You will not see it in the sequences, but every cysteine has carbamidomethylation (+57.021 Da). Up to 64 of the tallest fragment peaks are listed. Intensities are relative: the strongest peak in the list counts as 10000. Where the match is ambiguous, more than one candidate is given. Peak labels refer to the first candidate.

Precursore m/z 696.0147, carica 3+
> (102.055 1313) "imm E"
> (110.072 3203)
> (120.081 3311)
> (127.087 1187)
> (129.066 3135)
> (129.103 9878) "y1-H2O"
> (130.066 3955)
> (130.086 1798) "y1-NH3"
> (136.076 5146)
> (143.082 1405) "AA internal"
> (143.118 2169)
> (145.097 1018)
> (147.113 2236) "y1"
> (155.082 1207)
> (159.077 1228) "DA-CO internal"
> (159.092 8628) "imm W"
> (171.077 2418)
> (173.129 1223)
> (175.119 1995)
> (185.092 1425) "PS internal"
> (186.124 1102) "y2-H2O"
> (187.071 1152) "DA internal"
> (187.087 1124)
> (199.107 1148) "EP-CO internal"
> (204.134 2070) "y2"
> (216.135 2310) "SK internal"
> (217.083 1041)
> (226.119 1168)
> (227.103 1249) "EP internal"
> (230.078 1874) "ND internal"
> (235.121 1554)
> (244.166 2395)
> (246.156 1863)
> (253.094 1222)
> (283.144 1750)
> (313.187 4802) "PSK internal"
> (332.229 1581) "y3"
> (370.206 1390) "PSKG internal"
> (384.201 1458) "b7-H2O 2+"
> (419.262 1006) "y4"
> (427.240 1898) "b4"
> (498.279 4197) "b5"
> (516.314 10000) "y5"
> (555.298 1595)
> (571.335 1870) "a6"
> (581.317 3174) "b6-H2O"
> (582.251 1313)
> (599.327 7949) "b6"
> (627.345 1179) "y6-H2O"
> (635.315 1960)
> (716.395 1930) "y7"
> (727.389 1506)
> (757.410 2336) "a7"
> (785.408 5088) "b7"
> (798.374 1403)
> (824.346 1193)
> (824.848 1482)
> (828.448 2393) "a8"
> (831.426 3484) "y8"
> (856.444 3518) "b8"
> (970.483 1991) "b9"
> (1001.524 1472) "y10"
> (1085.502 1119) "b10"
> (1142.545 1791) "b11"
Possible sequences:
#1 RAQAATWANDGLDAEPSKGK | 0.99
Modifications: none | Chemical formula: C88H140N28O31 | Precursor error: -0.8 ppm | Bond coverage: 15 of 19 | Organism: Homo sapiens | Order not shown by the fragments: R1-A4, A14-E15

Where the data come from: Organism of origin: Homo sapiens. Sample conditions: material: fibroblast cells; treatment: interleukin 1-beta; extract: nuclear protein fraction; method: data-dependent LC-MS/MS, Q Exactive, label-free. The proteins were cleaved with trypsin. The spectra were recorded with HCD fragmentation.